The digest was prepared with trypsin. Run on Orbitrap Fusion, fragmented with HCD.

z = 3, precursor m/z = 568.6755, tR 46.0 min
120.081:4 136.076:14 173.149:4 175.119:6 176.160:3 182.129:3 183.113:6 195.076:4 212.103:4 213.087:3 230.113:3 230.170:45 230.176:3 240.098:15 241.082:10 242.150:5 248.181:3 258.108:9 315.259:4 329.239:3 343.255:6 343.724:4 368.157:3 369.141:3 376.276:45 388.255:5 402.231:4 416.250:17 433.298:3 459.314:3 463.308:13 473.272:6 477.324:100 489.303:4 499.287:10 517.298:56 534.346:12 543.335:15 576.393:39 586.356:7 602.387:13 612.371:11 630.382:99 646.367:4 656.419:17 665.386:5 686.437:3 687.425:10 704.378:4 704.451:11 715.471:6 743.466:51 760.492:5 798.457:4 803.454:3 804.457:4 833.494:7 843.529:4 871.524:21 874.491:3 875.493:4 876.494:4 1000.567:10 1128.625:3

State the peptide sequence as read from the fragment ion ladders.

The precursor sits at m/z 568.6755 with charge 3+, so the neutral mass is 1703.005 Da.

y ladder as read from the C-terminus, with water plus a proton (19.018) as the base:
y1 376.276: +357.258 = K(+229.16)
y2 477.324: +101.048 = T
y3 576.393: +99.069 = V
y4 704.451: +128.058 = Q
y5 833.494: +129.043 = E
Gap from the last y ion to MH+: 870.52 = residues left unassigned

From a start of one proton (1.007), the b ions read from the N-terminal end:
b1 416.250: +415.243 = W with the terminal +229.16
b2 517.298: +101.048 = T
b3 630.382: +113.084 = L/I
b4 743.466: +113.084 = L/I
b5 871.524: +128.058 = Q
b6 1000.567: +129.043 = E
b7 1128.625: +128.058 = Q
MH+ less water exceeds the last b ion by 557.38, corresponding to residues left unassigned

The sequence assigned to this spectrum is [+229.1629]-WTLLQEQVTK[+229.1629], and its computed mass is 1703.002 Da. Telling L from I takes more than these masses.

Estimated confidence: almost certain, 99%
Peak identities: 477.324 y2 | 630.382 b3 | 517.298 b2 | 743.466 b4 | 230.170 whole tag | 376.276 y1 | 576.393 y3 | 871.524 b5 | 416.250 b1 | 240.098 internal QE-H2O | 602.387 a3 | 612.371 b3-H2O | 704.451 y4 | 687.425 y4-NH3 | 1000.567 b6 | 499.287 b2-H2O | 258.108 internal QE | 833.494 y5 | 715.471 a4 | 242.150 internal LQ | 388.255 a1 | 489.303 a2 | 343.724 y4-H2O^2 | 843.529 a5 | 686.437 y4-H2O | 1128.625 b7 | 230.113 internal QE-CO | 459.314 y2-H2O